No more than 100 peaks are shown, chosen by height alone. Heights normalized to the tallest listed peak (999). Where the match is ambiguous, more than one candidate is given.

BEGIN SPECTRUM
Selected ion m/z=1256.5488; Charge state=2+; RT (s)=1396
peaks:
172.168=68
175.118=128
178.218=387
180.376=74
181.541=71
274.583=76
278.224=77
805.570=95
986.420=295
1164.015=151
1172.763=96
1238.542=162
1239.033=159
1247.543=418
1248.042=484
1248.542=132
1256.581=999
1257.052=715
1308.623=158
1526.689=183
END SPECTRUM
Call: ADAGEDRVGDGPQQEPGEDEERR (uncertain, 60%)
Fragment ions: 175.118: y1, 986.420: b10, 1247.543: precursor-18^2, 1248.042: precursor-18^2+i, 1248.542: precursor-18^2+2i, 1526.689: y13

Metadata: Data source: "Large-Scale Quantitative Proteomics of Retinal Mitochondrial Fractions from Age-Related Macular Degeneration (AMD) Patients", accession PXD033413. The material is from Homo sapiens. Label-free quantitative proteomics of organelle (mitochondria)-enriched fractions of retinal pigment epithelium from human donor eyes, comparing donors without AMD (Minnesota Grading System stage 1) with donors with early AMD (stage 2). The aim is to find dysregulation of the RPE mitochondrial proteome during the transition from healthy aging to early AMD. Conditions of this sample: material: retinal pigment epithelium, organelle-enriched fraction; clinical group: early AMD (Minnesota Grading System stage 2). Protease used: trypsin. Instrument of acquisition: Orbitrap Fusion Lumos.